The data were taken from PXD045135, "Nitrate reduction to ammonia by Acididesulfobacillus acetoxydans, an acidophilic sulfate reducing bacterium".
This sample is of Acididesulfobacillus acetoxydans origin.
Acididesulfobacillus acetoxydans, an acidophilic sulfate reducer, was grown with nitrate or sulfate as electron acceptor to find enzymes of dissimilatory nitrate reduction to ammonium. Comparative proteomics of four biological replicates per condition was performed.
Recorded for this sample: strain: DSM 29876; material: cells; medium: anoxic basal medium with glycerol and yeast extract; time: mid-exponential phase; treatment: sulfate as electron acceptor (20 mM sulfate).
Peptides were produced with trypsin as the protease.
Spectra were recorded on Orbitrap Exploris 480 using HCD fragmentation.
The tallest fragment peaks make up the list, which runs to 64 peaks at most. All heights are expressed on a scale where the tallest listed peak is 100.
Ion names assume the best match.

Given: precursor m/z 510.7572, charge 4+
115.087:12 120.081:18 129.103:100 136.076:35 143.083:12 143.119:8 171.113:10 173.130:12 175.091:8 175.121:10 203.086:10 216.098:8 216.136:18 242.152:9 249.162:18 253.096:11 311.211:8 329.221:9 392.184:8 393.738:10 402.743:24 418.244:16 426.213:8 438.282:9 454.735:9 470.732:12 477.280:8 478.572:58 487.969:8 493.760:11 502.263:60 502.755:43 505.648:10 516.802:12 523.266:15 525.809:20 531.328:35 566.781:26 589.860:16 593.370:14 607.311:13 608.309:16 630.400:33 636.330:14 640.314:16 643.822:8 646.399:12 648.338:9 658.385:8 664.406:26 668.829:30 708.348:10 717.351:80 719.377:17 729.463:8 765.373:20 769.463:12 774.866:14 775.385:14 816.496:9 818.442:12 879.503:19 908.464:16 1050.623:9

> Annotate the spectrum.
120.08  F immonium
136.08  Y immonium
216.14  b2
311.21  b3-H2O
329.22  b3
392.18  LYD internal
454.74  b8++
478.57  y13+++
523.27  y9++
566.78  b10++
607.31  b5
640.31  y11++
668.83  y12++
708.35  y13-H2O++
717.35  y13++
774.87  y14++
908.46  b8

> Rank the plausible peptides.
{"SKLYDPGFSHGYRQGKAE": 0.99}
Likely interfering peptide: AGIIKPHSVVITAAR/3 at m/z 511.65, with y1 175.12, b3 242.15, y4 418.24, y5 531.33, y6 630.40, y7 729.46, y8 816.50